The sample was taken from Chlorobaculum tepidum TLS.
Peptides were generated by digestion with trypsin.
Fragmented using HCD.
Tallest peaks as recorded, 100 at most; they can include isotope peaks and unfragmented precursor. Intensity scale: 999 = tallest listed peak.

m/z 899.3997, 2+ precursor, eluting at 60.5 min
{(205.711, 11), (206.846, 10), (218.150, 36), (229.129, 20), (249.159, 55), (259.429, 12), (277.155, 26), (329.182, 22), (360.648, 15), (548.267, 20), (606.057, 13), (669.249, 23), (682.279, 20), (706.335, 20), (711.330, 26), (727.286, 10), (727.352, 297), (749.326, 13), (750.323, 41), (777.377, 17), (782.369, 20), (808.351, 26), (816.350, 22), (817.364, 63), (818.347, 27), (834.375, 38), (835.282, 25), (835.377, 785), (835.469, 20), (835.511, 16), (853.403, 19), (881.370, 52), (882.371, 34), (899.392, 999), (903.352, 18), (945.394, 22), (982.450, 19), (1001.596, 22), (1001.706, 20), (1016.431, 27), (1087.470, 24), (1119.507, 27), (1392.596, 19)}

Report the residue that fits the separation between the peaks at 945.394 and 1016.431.
Gap of 71.037 observed, consistent with residue mass 71.037 for alanine (A).

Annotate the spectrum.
[(218.150, "y(2)+"), (249.159, "a(2)+"), (277.155, "b(2)+"), (329.182, "y(3)-H2O+"), (548.267, "y(5)+"), (711.330, "y(6)+"), (782.369, "y(7)+"), (816.350, "b(7)+"), (853.403, "y(8)+"), (945.394, "b(8)+"), (982.450, "y(9)+"), (1016.431, "b(9)+"), (1087.470, "b(10)+"), (1119.507, "y(10)+"), (1392.596, "y(13)+")]

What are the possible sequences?
1. LYEGSEHEAAYSNEAK - 99%

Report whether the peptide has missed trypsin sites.
No, none.

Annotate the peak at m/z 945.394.
Peak at m/z 945.394, assigned b(8)+: the first 8 residues (LYEGSEHE), charge 1+.

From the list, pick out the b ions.
b2, b7, b8, b9 and b10.

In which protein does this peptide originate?
Gas vesicle protein (CT1907, Q8KB82), residues 55 to 70.